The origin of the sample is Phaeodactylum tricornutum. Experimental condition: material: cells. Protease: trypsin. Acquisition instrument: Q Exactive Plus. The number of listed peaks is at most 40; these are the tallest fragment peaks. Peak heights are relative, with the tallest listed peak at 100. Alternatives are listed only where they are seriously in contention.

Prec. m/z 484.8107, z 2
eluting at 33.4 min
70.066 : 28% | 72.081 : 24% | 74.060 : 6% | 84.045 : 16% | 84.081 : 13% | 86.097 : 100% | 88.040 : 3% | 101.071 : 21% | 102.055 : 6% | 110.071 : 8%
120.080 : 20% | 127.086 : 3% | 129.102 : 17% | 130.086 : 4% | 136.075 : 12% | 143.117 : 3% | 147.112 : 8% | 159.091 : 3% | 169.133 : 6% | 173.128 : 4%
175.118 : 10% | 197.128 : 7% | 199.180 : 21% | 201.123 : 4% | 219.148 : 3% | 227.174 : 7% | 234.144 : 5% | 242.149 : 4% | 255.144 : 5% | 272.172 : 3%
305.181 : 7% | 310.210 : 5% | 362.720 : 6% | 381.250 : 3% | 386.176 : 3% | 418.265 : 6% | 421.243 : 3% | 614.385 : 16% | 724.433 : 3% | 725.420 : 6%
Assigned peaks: 147.112 is y1, 234.144 is y2, 305.181 is y3, 418.265 is y4, 614.385 is y6, 227.174 is b2, 129.102 is y1-H2O, 130.086 is y1-NH3, 201.123 is y4-NH3 2+, 724.433 is y7-H2O, 725.420 is y7-NH3, 362.720 is y7-H2O 2+, 199.180 is a2, 169.133 is int. PV-CO, 197.128 is int. PV, 242.149 is int. LQ, 310.210 is int. PVL, 381.250 is int. PVLA, 70.066 is immonium P, 72.081 is immonium V, 84.045 is immonium Q-NH3, 84.081 is immonium K-NH3, 86.097 is immonium L/I, 101.071 is immonium Q
Sequence: ILQPVLASK (prob. 99%)
Modified residues: none
Formula: C45H81N11O12
Calculated mass: 967.6066 Da
Mass error: +0.2 ppm
Measured neutral mass: 967.607 Da